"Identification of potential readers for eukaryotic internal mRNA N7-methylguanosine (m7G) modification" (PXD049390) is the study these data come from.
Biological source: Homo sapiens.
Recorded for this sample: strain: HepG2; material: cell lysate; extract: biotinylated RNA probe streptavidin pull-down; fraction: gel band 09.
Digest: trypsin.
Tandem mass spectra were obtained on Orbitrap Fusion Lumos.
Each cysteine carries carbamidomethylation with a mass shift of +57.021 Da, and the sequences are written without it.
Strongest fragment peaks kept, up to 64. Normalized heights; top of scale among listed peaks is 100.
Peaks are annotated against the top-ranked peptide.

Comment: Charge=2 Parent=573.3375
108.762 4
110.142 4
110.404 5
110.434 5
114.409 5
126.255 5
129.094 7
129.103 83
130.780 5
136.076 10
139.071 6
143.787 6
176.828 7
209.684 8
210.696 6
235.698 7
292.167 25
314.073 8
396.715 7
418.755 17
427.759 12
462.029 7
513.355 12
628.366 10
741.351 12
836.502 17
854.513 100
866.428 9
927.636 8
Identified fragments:
854.513 y7+
292.167 b2+
427.759 y7++
136.076 immonium Y
Top hit: KYGLKIHMR - about even
Precursor neutral mass: 1144.660 Da